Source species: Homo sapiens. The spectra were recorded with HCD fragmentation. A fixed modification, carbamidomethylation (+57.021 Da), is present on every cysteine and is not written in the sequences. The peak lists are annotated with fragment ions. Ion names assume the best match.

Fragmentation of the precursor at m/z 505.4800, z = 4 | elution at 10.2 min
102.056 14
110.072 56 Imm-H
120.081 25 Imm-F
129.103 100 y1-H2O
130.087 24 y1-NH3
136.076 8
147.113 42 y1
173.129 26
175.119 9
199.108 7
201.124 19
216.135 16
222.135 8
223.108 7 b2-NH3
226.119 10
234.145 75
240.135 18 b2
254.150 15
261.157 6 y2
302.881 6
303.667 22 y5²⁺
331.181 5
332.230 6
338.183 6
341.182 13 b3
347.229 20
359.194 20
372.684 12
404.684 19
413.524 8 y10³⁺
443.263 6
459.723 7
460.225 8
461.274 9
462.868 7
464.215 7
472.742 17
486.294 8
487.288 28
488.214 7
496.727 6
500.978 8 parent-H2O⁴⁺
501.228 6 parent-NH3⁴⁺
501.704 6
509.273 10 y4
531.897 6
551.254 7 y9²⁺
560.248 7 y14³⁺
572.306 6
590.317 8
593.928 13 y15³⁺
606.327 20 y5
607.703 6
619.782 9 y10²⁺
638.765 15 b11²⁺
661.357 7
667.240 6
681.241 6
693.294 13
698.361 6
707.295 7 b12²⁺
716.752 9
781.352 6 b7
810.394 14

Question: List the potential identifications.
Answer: (pyro)-QKTDTSHHDQDHPTFNK
Estimated confidence: high
Not ruled out: nothing close

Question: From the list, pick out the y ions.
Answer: y1, y2, y4, y5, y9, y10, y14 and y15.